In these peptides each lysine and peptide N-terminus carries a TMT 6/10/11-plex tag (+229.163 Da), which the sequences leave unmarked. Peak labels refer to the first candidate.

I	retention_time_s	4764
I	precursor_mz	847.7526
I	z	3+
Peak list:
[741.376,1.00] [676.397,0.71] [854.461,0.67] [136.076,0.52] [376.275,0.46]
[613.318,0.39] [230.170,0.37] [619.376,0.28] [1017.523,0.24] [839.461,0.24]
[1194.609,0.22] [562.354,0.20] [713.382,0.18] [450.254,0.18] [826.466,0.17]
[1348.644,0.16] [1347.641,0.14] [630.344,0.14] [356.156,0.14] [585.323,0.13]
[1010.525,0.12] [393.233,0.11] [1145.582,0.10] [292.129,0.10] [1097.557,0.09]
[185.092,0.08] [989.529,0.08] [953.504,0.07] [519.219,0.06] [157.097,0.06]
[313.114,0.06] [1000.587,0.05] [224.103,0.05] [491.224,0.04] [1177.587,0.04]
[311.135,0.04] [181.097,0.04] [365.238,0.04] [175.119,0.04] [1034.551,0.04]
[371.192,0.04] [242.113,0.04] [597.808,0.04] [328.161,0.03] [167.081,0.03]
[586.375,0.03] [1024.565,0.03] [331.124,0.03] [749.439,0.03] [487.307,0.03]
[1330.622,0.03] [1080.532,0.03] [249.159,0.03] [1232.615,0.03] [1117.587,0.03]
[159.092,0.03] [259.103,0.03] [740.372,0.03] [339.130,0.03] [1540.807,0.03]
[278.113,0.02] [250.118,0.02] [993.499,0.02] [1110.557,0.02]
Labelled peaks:
mz,ion
376.275,y1 +K
562.354,y2 +W
619.376,y3 +G
676.397,y4 +G
839.461,y5 +Y
953.504,y6 +N
1010.525,y7 +G
1097.557,y8 +S
1194.609,y9 +P
597.808,y9 2+
393.233,b1 +Y
450.254,b2 +G
613.318,b3 +Y
741.376,b4 +Q
854.461,b5 +L
1017.523,b6 +Y
1145.582,b7 +Q
1232.615,b8 +S
1347.641,b9 +D
993.499,y7-NH3
1080.532,y8-NH3
1177.587,y9-NH3
1330.622,b9-NH3
365.238,a1
585.323,a3
713.382,a4
826.466,a5
989.529,a6
1117.587,a7
157.097,int PS-CO
167.081,int PS-H2O
185.092,int PS
224.103,int PSG-H2O
242.113,int PSG
250.118,int NY-CO
259.103,int SGN
278.113,int NY
292.129,int YQ
313.114,int QSD-H2O
331.124,int QSD
356.156,int PSGN
519.219,int PSGNY
136.076,Imm-Y
159.092,Imm-W
230.170,whole tag
1348.644,b9 13C
Top candidate: YGYQLYQSDPSGNYGGWK
Estimated confidence: near certain, 99%
Modified residues: only the fixed ones
Elemental formula: C112[13C]8H167N25[15N]2O34
Calculated monoisotopic mass: 2540.2378 Da
Share of listed intensity explained: 91%
Bond coverage: 17 of 17
Protein match: Proteasome subunit alpha type-4 (Prosalpha3, P18053)
Residues: 143-160
Order not fixed by the main ion series: none

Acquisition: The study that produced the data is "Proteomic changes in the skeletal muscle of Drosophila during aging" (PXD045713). Taxon: Drosophila melanogaster. Sample conditions: run type: fraction series; strain: w1118; material: thorax (skeletal muscle), male; mixed conditions: age 1 week and 8 weeks; fraction: 1. The digest was prepared with trypsin. Fragmentation by HCD; spectra measured on Orbitrap Fusion.